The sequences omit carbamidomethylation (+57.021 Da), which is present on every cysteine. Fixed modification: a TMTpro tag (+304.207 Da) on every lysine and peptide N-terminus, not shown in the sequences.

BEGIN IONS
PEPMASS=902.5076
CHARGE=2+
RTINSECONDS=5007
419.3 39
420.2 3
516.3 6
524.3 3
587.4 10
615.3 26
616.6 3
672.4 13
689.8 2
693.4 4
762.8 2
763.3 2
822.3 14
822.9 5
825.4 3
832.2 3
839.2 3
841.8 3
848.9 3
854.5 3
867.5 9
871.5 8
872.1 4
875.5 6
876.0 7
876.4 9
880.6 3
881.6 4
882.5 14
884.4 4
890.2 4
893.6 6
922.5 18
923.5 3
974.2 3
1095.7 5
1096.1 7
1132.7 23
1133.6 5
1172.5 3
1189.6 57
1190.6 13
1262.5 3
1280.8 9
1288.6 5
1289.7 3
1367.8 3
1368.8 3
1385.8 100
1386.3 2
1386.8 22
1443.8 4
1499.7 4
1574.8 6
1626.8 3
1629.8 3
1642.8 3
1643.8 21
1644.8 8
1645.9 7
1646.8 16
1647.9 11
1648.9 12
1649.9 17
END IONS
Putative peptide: NPVGPLPSTIYWR (prob. 99%)
Mass error: +0.1 ppm | Cleavages seen: 9 of 12 | Protein match: Uncharacterized protein (KY5_4508, A0A291QDD8) | Residues: 6-18 | Species: Streptomyces formicae | Measured neutral mass: 1803.001 Da | Order not shown by the fragments: P5-L6, S8-I10
Ion assignments: {"1385.8": "y12+", "1189.6": "y10+", "419.3": "b1+", "615.3": "b3+", "1132.7": "y9+", "922.5": "y7+", "882.5": "b6+", "672.4": "b4+", "1190.6": "y10+ isotope", "587.4": "a3+", "1280.8": "b10+", "893.6": "prec-H2O++", "516.3": "b2+", "1288.6": "y11+", "1133.6": "y9+ isotope", "693.4": "y12++", "1443.8": "b11+", "1367.8": "y12-H2O+", "1629.8": "b12+", "524.3": "y3+", "854.5": "a6+", "420.2": "b1+ isotope", "1289.7": "y11+ isotope", "1172.5": "y10-NH3+", "825.4": "y6+", "923.5": "y7+ isotope"}

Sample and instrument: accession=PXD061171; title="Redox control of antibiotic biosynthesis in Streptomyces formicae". Species sampled: Streptomyces formicae. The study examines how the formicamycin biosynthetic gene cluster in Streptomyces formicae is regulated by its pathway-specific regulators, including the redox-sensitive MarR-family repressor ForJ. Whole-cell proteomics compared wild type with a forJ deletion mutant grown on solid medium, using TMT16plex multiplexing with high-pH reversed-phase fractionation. The sample: material: whole-cell biomass; medium: SFM agar; time: 5 days growth. The digestion used trypsin. The instrument was Orbitrap Eclipse, and the fragmentation method was CID. The fragment scans are low resolution (about ±0.5 m/z).